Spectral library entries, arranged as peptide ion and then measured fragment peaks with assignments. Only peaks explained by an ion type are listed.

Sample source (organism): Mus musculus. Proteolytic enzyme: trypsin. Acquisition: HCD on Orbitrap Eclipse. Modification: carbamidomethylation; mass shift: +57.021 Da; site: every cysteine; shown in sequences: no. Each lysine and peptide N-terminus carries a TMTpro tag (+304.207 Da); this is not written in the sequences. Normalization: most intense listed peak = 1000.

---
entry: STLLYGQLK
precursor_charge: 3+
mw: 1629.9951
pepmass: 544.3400
mzs: [136.08,186.09,193.10,221.09,249.16,277.15,282.71,305.21,349.15,366.73,392.25,451.32,465.30,475.28,493.29,564.40,578.38,588.37,606.38,675.44,691.47,701.45,719.46,732.46,749.48,854.53,882.53,895.52,912.55,939.55,1039.61,1067.61]
intensities: [542,72,15,61,30,15,24,42,65,13,61,835,12,49,208,466,110,72,817,47,94,17,1000,74,205,29,96,19,54,85,17,48]
ann: ["imm Y","internal GQ","internal YG-CO","internal YG","internal LY-CO","internal LY","y2^2","whole tag","internal YGQ","y4-NH3^2","b1","y1","a2","b2-H2O","b2","y2","a3","b3-H2O","b3","y3-NH3","a4","b4-H2O","b4","y4-NH3","y4","a5","b5","y5-NH3","y5","b6","a7","b7"]
Reliability: 99%